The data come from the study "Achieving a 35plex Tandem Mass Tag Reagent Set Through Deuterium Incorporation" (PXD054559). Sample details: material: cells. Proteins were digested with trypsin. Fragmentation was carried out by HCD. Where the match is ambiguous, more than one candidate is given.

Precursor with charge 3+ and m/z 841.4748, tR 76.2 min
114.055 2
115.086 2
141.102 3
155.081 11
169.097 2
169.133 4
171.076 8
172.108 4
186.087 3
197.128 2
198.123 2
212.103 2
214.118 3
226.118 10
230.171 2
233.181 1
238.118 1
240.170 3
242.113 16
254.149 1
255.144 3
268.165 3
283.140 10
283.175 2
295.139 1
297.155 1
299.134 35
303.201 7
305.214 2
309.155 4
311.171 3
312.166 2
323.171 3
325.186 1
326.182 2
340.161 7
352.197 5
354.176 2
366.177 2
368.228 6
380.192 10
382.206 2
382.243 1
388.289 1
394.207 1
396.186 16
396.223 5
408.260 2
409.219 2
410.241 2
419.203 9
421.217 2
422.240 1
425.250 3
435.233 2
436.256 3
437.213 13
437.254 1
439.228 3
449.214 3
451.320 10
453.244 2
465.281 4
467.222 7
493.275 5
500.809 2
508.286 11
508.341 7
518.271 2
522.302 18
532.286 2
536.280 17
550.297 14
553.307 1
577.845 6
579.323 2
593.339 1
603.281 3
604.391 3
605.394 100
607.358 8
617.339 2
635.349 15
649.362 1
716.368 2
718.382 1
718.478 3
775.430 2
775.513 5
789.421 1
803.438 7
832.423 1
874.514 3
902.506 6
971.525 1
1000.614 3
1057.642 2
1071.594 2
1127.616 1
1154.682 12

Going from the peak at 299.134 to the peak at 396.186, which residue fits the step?
Measured gap 97.052 versus residue mass 97.053: a match to proline (P).

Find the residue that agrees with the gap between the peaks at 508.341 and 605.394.
gap=97.053; residue=proline (P); residue mass=97.053

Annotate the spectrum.
451.320 = y1 | 508.341 = y2 | 605.394 = y3 | 303.201 = y3++ | 718.478 = y4 | 1000.614 = y8 | 500.809 = y8++ | 1154.682 = y10 | 577.845 = y10++ | 114.055 = b1 | 171.076 = b2 | 242.113 = b3 | 299.134 = b4 | 396.186 = b5 | 467.222 = b6 | 449.214 = b6-H2O | 716.368 = b9-H2O | 214.118 = a3 | 439.228 = a6 | 141.102 = int. PA-CO | 155.081 = int. GP | 169.097 = int. PA | 169.133 = int. PV-CO | 186.087 = int. GAG | 197.128 = int. PV | 212.103 = int. GGP | 226.118 = int. AGP | 254.149 = int. GPV | 268.165 = int. PGL | 283.140 = int. GAGP | 297.155 = int. AGPA | 309.155 = int. PGPG | 311.171 = int. GGPV | 323.171 = int. GPAP | 325.186 = int. GLPG | 340.161 = int. PGAGG | 380.192 = int. PGPGA | 396.223 = int. PGAGI | 422.240 = int. PGLPG | 436.256 = int. PAPGL | 437.213 = int. PGAGGP | 493.275 = int. PGLPGA | 305.214 = tag ion

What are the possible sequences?
(+42.01)-AGAGPAPGLPGAGGPVVPGPGAGIPGK(+304.21)
How sure: near certain, 99%

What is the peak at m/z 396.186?
At m/z 396.186 the ion is b5, which denotes the first 5 residues (AGAGP), charge 1+.